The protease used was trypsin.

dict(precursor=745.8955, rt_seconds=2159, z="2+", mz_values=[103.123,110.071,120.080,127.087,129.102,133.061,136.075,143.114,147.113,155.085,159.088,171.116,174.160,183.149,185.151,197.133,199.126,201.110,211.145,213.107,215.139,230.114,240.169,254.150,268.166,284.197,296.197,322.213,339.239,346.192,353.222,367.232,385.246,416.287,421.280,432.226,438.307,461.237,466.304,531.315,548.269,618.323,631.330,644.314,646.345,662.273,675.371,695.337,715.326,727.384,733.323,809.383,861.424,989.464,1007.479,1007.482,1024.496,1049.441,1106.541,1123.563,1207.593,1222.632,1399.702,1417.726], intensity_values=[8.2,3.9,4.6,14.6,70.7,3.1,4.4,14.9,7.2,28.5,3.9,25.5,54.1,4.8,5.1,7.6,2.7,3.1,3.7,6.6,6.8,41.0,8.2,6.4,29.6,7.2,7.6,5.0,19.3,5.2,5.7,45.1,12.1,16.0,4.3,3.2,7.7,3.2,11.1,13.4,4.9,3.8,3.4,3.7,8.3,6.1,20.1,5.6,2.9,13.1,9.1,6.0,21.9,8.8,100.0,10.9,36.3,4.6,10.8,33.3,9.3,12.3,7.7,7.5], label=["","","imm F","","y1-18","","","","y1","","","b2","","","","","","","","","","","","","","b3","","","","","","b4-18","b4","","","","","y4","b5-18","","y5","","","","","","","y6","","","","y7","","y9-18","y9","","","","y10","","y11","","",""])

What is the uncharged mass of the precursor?
1489.776 Da, the result of (m/z minus 1.00728) times 2.

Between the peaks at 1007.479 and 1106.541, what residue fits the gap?
Between the peaks lies a gap of 99.062, matching valine (V), for which the residue mass is 99.068.

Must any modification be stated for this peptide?
None to report.

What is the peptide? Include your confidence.
1. AVLTVPTNFSDAQK - high, 99%